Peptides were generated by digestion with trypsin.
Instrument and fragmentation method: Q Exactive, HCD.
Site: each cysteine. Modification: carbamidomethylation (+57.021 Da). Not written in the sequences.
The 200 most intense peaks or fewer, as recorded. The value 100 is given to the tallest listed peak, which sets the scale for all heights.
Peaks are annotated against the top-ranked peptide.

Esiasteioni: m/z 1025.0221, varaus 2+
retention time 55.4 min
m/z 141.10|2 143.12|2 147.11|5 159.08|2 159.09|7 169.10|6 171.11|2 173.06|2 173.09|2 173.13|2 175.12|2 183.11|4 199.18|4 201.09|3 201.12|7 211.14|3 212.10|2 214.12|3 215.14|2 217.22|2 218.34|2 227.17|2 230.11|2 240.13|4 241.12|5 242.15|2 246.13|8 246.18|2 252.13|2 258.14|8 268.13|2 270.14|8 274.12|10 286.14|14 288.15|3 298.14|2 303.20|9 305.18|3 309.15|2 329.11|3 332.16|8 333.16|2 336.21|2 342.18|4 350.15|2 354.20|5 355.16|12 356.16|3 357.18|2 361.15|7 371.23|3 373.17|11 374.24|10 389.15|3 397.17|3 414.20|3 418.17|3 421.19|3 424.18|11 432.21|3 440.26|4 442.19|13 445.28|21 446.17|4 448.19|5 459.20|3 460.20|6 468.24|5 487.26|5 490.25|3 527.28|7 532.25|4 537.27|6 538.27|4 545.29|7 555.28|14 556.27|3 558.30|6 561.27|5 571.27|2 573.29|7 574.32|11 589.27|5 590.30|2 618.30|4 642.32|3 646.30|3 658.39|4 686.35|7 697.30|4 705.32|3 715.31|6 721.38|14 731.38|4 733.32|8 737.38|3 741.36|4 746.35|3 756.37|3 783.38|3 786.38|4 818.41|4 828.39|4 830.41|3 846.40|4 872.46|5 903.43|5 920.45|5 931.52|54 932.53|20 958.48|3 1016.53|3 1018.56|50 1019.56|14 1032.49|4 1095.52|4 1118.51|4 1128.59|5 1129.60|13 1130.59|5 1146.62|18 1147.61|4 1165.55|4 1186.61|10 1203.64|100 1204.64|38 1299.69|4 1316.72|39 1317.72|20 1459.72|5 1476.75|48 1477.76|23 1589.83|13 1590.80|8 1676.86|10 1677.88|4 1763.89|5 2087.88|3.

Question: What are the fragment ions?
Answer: y1 147.11 | y2 246.18 | y3 303.20 | y4 374.24 | y5 445.28 | y6 574.32 | y7 721.38 | y9 931.52 | y10 1018.56 | y11 1146.62 | y12 1203.64 | y13 1316.72 | y14 1476.75 | y15 1589.83 | y16 1676.86 | y17 1763.89 | b2 173.06 | b3 286.14 | b4 373.17 | b5 460.20 | b6 573.29 | b7 733.32 | b8 846.40 | b11 1118.51 | y12-NH3 1186.61 | y13-NH3 1299.69 | y14-NH3 1459.72 | b3-H2O 268.13 | b4-H2O 355.16 | b5-H2O 442.19 | b6-H2O 555.28 | b7-H2O 715.31 | b8-H2O 828.39 | a3 258.14 | a6 545.29 | a7 705.32 | a8 818.41 | internal GI-CO 143.12 | internal GI 171.11 | internal EA-CO 173.09 | internal IS-CO 173.13 | internal IS-H2O 183.11 | internal EA 201.09 | internal IS 201.12 | internal PL 211.14 | internal LC-CO 246.13 | internal ISS-H2O 270.14 | internal LC 274.12 | internal ISS 288.15 | internal SLC 361.15 | internal SSLC 448.19 | internal CLGQ 459.20 | internal PLFE 487.26 | b4-H2O isotope 356.16 | y9 isotope 932.53 | y10 isotope 1019.56 | y12 isotope 1204.64 | y13 isotope 1317.72 | y14 isotope 1477.76

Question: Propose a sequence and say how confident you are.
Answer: DGISSLCLGQSPLFEAAGVK
Est. probability: 99%

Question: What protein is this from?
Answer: LUD domain-containing protein (HMP0721_2472, E6MKD6, Pseudoramibacter alactolyticus), residues 40 to 59.